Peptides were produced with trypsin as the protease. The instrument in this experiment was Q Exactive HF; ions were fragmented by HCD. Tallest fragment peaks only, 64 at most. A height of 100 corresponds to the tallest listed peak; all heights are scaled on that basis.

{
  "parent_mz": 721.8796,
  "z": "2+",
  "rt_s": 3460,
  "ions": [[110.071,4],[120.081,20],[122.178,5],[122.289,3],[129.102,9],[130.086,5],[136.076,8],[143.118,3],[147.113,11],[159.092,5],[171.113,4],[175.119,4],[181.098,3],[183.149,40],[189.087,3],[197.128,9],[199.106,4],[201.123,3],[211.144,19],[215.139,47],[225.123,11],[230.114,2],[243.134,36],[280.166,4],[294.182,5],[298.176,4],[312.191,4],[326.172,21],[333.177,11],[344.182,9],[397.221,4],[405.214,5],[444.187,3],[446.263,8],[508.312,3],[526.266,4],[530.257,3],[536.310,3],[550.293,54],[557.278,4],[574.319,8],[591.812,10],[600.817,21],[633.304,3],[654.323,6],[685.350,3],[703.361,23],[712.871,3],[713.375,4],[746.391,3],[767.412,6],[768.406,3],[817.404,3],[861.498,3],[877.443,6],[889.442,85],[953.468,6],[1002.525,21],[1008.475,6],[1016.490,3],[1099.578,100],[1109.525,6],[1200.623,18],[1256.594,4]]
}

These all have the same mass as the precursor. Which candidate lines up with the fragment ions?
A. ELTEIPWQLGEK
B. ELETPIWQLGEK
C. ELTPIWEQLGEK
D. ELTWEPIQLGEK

Select C (ELTPIWEQLGEK).

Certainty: secure
Labelled peaks: y1 = 147.113, y3 = 333.177, y4 = 446.263, y5 = 574.319, y6 = 703.361, y7 = 889.442, y8 = 1002.525, y9 = 1099.578, y9(2+) = 550.293, y10 = 1200.623, y10(2+) = 600.817, b2 = 243.134, b3 = 344.182, y1-H2O = 129.102, y1-NH3 = 130.086, y6-H2O = 685.350, y10-H2O(2+) = 591.812, b2-H2O = 225.123, b3-H2O = 326.172, b5-H2O = 536.310, a2 = 215.139, precursor-H2O(2+) = 712.871, int(LG-CO) = 143.118, int(LG) = 171.113, int(TP-H2O) = 181.098, int(PI-CO) = 183.149, int(TP) = 199.106, int(PI) = 211.144, int(LTP-H2O) = 294.182, int(LTP) = 312.191, int(PIW) = 397.221, int(WEQ) = 444.187, int(PIWE) = 526.266, int(PIWEQ) = 654.323, int(PIWEQL) = 767.412, imm. W = 159.092, precursor-H2O(2+) isotope = 713.375
Likely co-fragmented peptide: TSFTMMIEEVEK [z=2] - b2 = 189.087, y6 = 746.391, y8 = 1008.475, y9 = 1109.525, y10 = 1256.594